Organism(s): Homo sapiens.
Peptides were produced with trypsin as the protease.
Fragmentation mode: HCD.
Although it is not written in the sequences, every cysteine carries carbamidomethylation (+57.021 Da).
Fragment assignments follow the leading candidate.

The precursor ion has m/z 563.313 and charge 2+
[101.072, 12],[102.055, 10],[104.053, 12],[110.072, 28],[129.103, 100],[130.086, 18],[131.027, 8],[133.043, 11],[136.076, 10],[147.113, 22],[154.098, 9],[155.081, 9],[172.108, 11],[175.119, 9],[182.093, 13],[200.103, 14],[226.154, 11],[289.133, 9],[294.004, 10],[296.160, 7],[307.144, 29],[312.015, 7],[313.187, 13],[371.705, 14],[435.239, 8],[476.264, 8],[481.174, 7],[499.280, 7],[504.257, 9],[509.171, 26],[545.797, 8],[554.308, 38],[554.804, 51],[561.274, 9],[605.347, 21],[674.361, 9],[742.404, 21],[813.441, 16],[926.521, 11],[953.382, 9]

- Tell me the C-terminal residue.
  Lysine (K)

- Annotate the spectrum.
  101.072 = a1, 110.072 = immonium H, 129.103 = y1-18, 130.086 = y1-17, 133.043 = immonium C(cam), 147.113 = y1, 172.108 = a2, 182.093 = b2-18, 200.103 = b2, 289.133 = y2-18, 296.160 = b3-17, 307.144 = y2, 313.187 = b3, 371.705 = y6^2+, 435.239 = y3, 499.280 = y9^2+, 504.257 = b5-17, 554.308 = precursor-18^2+, 554.804 = precursor-17^2+, 561.274 = b6-17, 605.347 = y5, 674.361 = b7-17, 742.404 = y6, 813.441 = y7, 926.521 = y8

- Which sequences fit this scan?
  #1 QALAHGLKCK [almost certain]

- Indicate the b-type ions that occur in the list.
  b2 and b3.